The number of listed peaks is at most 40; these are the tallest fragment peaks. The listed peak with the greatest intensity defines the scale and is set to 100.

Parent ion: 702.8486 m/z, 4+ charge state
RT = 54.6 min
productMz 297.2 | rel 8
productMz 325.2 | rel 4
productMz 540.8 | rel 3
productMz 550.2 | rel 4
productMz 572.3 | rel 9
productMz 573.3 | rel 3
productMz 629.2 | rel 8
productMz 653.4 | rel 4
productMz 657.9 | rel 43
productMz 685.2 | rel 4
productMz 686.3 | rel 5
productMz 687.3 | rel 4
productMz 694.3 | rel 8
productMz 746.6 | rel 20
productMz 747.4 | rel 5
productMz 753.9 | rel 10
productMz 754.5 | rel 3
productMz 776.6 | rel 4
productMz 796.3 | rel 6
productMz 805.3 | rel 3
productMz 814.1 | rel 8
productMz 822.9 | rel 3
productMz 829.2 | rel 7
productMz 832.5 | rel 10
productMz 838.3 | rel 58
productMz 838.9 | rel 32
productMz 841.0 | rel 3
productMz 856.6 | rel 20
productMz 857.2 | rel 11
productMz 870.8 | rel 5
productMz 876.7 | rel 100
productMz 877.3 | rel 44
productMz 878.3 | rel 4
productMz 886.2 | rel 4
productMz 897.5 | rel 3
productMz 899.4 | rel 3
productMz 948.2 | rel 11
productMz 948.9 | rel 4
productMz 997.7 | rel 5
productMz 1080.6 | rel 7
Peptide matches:
1. IQKSDDKVTLEERLDKAC[Carbamidomethyl]EPGVDY | 99%
Modifications: carbamidomethylation on C18
Precursor error: +0.2 ppm
Explained intensity: 61%
Bond coverage: 10 of 23
Protein: Complement C3 (C3, P01024)
Location: 1520-1543
Organism: Homo sapiens
Fragment assignments:
297.2	y2
550.2	y5
572.3	b5
573.3	b5 isotope
746.6	y19+++
753.9	b19+++
776.6	y13++
814.1	y21+++
838.3	b22+++
841.0	y14++
856.6	y22+++
876.7	b23+++
877.3	b15-H2O++
886.2	b15++
948.2	y16++

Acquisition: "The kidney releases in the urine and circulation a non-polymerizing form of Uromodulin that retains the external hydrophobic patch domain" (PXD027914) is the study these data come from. The sample under study is from Homo sapiens. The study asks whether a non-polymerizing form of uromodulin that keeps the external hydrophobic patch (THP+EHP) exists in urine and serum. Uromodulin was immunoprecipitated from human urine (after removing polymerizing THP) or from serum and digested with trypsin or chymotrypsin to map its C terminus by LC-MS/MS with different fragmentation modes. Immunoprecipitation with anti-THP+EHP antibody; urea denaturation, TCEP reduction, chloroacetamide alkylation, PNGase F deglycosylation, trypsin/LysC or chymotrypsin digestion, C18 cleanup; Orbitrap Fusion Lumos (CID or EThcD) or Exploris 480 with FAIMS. Conditions of this sample: method: Orbitrap Fusion Lumos, chymotrypsin digest, CID. Protease used: chymotrypsin. The peptide ions were fragmented by CID. Low-resolution MS/MS; allow 0.5 m/z on fragment masses.